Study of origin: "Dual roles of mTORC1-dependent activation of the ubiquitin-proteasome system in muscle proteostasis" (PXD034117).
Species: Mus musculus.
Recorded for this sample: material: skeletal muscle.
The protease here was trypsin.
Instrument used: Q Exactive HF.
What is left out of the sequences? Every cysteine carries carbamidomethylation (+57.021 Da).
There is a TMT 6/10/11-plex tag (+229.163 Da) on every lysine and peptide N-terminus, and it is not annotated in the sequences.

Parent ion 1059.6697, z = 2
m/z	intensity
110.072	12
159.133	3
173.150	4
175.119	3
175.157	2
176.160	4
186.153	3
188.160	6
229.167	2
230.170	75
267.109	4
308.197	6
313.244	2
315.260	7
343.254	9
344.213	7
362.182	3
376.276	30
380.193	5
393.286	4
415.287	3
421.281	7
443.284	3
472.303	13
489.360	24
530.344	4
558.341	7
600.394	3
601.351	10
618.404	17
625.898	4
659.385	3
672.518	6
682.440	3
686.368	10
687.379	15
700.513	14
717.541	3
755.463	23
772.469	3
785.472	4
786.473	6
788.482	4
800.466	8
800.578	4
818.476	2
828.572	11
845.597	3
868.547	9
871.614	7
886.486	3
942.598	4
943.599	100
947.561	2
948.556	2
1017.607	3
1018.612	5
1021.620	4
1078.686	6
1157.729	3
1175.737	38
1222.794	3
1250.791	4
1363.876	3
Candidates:
- LKQDPPIIHELK (confidence 0.99)
PTMs: only the fixed ones
Matched intensity: 77%
Backbone bonds with an ion: 10 of 11
Source protein: DnaJ homolog subfamily B member 4 (Dnajb4, Q9D832)
Organism: Mus musculus
Precursor neutral mass: 2117.325 Da
Assigned peaks:
110.072	12	imm(H)
159.133	3	none
173.150	4	none
175.119	3	none
175.157	2	none
176.160	4	none
186.153	3	none
188.160	6	none
229.167	2	none
230.170	75	intact tag
267.109	4	int. HE
308.197	6	int. PPI
313.244	2	none
315.260	7	a1
343.254	9	b1
344.213	7	none
362.182	3	int. IHE-H2O
376.276	30	y1
380.193	5	int. IHE
393.286	4	none
415.287	3	none
421.281	7	int. PPII
443.284	3	none
472.303	13	none
489.360	24	y2
530.344	4	none
558.341	7	int. PPIIH
600.394	3	y3-H2O
601.351	10	int. KQD
618.404	17	y3
625.898	4	b7 2+
659.385	3	none
672.518	6	a2
682.440	3	b8 2+
686.368	10	none
687.379	15	int. PPIIHE
700.513	14	b2
717.541	3	none
755.463	23	y4
772.469	3	none
785.472	4	none
786.473	6	none
788.482	4	none
800.466	8	none
800.578	4	a3
818.476	2	none
828.572	11	b3
845.597	3	none
868.547	9	y5
871.614	7	none
886.486	3	none
942.598	4	none
943.599	100	b4
947.561	2	none
948.556	2	none
1017.607	3	none
1018.612	5	none
1021.620	4	none
1078.686	6	y7
1157.729	3	y8-H2O
1175.737	38	y8
1222.794	3	a7
1250.791	4	b7
1363.876	3	b8